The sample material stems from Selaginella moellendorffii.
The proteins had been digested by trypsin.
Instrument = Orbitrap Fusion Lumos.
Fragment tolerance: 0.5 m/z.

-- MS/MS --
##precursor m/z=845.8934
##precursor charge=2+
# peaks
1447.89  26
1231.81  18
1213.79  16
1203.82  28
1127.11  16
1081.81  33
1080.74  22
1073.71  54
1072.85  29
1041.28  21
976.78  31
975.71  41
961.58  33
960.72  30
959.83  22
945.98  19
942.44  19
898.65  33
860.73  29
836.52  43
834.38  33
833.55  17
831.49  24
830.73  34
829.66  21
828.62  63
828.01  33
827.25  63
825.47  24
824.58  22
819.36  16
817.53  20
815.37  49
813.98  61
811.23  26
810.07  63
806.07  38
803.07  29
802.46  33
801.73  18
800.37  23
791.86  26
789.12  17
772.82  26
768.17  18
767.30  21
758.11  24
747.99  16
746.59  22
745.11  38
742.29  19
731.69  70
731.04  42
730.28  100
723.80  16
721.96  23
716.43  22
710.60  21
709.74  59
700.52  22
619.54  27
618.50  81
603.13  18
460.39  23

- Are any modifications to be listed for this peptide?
  No, none to report.

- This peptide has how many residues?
  The peptide is 15 residues long.

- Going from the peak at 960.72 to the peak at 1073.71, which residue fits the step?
  Delta = 112.99; match: leucine or isoleucine (L/I) (residue mass 113.08).

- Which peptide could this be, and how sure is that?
  DQDEDLDEISASVVR [secure]

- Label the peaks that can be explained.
  * 618.50 = y6
* 731.69 = y7
* 1073.71 = b9
* 975.71 = y9
* 976.78 = y9 M+1
* 960.72 = b8
* 860.73 = y8
* 1203.82 = y11
* 619.54 = y6 M+1
* 1447.89 = y13
* 460.39 = y4 or a4
* 716.43 = b6
* 942.44 = b8-H2O
* 1231.81 = b11
* 1213.79 = b11-H2O